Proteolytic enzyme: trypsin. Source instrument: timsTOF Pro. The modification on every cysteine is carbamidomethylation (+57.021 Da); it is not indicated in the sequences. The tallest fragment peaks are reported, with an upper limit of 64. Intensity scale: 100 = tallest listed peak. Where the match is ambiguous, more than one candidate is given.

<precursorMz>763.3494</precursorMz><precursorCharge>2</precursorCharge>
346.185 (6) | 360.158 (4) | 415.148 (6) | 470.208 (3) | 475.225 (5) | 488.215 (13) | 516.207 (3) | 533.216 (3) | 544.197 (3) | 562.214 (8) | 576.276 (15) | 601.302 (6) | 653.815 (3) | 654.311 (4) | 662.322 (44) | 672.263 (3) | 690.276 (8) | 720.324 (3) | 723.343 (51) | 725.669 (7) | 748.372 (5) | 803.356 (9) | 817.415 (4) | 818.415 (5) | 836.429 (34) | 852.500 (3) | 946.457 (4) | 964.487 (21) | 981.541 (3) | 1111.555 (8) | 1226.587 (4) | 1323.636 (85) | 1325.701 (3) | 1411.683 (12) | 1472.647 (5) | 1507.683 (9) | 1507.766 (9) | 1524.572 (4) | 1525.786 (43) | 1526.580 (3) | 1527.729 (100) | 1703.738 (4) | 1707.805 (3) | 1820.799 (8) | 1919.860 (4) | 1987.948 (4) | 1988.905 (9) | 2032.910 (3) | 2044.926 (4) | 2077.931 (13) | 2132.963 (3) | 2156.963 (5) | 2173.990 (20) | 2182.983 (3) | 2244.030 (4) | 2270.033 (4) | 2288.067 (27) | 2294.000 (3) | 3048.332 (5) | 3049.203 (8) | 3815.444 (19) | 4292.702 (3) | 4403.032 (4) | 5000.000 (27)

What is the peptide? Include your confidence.
DSPDFQIFTEGNR
Probability correct: 99%

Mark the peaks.
346.185: y3+, 360.158: int PDF, 415.148: b4+, 475.225: y4+, 488.215: int PDFQ, 562.214: b5+, 576.276: y5+, 601.302: int PDFQI, 653.815: y11-NH3++, 654.311: y11-NH3++ iso1, 662.322: y11++, 672.263: b6-H2O+, 690.276: b6+, 723.343: y6+, 748.372: int PDFQIF, 803.356: b7+, 818.415: y7-H2O+, 836.429: y7+, 964.487: y8+, 1111.555: y9+, 1226.587: y10+, 1323.636: y11+